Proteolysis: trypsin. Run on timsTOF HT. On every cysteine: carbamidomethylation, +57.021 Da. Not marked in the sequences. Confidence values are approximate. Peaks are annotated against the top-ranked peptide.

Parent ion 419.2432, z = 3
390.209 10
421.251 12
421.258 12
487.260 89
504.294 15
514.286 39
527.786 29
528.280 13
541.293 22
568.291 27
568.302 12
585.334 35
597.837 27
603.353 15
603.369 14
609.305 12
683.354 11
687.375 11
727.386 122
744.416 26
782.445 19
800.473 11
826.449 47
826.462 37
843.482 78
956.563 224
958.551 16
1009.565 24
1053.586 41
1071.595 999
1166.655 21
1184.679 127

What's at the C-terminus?
R, arginine.

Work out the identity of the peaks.
390.209	y3 +SQR
487.260	y4 +P
744.416	y6 +TR
843.482	y7 +V
956.563	y8 +L
1071.595	y9 +D
1184.679	y10 +I
727.386	y6-17
826.449	y7-17
1053.586	y9-18
527.786	y9-17^2
1166.655	y10-18

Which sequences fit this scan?
AIDLVTRPSQR
How sure: confident, 99%

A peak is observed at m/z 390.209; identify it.
The peak at m/z 390.209 is y3: the last 3 residues (SQR), charge 1+.